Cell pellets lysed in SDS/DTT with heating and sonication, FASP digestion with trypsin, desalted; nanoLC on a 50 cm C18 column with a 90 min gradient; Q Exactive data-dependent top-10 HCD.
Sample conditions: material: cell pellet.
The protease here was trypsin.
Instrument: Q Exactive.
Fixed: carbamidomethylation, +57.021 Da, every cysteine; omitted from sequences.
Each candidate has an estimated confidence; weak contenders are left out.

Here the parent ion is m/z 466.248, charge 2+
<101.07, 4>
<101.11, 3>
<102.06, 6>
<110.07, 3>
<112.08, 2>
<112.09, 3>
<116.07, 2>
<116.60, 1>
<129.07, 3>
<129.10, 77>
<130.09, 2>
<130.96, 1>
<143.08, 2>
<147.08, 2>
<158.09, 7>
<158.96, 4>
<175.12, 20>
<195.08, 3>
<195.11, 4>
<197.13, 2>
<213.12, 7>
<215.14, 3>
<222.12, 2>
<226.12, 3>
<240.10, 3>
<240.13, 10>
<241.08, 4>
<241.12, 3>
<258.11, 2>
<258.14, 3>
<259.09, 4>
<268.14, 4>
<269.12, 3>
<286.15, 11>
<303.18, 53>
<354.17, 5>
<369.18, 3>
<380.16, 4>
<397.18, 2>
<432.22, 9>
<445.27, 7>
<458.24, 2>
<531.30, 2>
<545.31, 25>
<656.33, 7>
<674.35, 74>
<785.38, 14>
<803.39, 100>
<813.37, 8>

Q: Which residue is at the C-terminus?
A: R (arginine).

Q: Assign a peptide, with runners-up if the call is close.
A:
- KEEIEQR: 0.99

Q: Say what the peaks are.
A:
175.12	y1
303.18	y2
432.22	y3
545.31	y4
674.35	y5
803.39	y6
258.14	b2
158.09	y1-NH3
286.15	y2-NH3
656.33	y5-H2O
785.38	y6-H2O
240.13	b2-H2O
241.12	b2-NH3
369.18	b3-H2O
101.11	a1
240.10	int(EQ-H2O)
241.08	int(EE-H2O)
258.11	int(EQ)
259.09	int(EE)
101.07	Imm-Q
102.06	Imm-E
112.09	Imm-R-NH3

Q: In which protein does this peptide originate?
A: Large ribosomal subunit protein bL9 (rplI, A0AA87NP64, Treponema medium), residues 51 to 57.

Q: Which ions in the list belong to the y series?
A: y1, y2, y3, y4, y5 and y6.